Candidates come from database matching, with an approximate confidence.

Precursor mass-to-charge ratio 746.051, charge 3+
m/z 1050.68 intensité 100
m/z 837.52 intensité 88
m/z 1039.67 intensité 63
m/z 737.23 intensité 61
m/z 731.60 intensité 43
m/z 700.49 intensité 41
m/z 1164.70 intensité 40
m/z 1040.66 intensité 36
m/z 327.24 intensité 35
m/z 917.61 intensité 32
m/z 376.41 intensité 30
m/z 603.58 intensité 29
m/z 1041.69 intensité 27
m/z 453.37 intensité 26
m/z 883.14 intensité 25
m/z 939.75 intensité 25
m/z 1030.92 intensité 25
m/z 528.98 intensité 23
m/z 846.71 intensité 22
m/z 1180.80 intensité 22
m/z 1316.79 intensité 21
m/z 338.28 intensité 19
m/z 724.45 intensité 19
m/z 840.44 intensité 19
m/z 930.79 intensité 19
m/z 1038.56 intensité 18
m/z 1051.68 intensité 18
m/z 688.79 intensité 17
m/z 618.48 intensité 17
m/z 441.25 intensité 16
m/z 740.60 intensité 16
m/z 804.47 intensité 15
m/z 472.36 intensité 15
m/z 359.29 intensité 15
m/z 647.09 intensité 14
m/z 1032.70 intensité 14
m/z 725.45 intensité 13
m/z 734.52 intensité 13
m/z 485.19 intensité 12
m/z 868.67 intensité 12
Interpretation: no confident match
Precursor neutral mass: 2235.131 Da

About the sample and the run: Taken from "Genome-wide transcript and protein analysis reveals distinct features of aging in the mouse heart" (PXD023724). Sample: Mus musculus. Whole hearts lysed in SDS buffer, reduced/alkylated, methanol/chloroform precipitated, Lys-C/trypsin digested, TMT 10-plex labelled, basic reversed-phase fractionated into 24 fractions, LC-MS/MS on Orbitrap Fusion. Digestion of the proteins employed trypsin. Mass spectrometer Orbitrap Fusion, fragmentation CID. Low-resolution MS/MS; allow 0.5 m/z on fragment masses.